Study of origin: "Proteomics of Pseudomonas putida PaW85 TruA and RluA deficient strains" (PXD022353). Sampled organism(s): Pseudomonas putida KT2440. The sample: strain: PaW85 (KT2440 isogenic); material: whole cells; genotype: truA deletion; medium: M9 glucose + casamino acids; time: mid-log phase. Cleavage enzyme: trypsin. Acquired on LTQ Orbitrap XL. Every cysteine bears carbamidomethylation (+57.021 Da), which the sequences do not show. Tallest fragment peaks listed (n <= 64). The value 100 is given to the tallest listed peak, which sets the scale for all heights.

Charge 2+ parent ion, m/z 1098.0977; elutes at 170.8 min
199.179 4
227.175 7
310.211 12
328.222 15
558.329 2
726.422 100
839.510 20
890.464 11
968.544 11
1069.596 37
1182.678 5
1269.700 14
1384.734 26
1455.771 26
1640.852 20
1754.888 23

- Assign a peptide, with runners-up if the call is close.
  LITINGQADSITELPAGQVVR, fairly high

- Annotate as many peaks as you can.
  558.329 y5, 726.422 y7, 839.510 y8, 968.544 y9, 1069.596 y10, 1182.678 y11, 1269.700 y12, 1384.734 y13, 1455.771 y14, 1640.852 y16, 1754.888 y17, 227.175 b2, 328.222 b3, 310.211 b3-H2O, 199.179 a2

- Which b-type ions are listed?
  b2 and b3.

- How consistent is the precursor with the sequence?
  The theoretical m/z is 1098.1051, which gives an error of -6.8 ppm.

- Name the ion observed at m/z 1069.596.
  m/z 1069.596 is identified as y10, representing the last 10 residues (TELPAGQVVR), charge 1+.

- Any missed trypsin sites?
  No site was missed.